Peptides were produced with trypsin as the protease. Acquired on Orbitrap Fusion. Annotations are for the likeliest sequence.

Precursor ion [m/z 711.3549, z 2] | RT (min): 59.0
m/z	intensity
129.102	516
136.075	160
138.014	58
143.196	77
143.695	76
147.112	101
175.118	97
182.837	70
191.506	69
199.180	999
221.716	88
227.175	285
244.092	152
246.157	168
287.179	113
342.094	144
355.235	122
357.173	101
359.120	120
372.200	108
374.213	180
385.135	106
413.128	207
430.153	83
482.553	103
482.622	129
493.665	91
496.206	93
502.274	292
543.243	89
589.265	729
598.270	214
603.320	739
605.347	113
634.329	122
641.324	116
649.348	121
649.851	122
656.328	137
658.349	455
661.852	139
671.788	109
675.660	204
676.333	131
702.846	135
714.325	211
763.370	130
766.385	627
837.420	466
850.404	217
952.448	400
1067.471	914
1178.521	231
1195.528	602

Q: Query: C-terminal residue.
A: That is arginine (R).

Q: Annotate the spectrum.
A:
136.075: Imm-Y
175.118: y1
199.180: a2
227.175: b2
244.092: QD internal
246.157: y2
355.235: b3
359.120: QDD internal
374.213: y3
430.153: QDDA internal
502.274: y4
589.265: y10-H2O^2
598.270: y10^2
603.320: y5
656.328: b6
702.846: prec-NH3^2
766.385: y6
837.420: y7
952.448: y8
1067.471: y9
1178.521: y10-NH3
1195.528: y10

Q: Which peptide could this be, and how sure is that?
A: LIQDDAYTQQAR (confidence 99%)

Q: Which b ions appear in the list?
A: b2, b3 and b6.

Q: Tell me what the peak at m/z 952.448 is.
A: Identity of m/z 952.448: y8 - the last 8 residues (DAYTQQAR), charge 1+.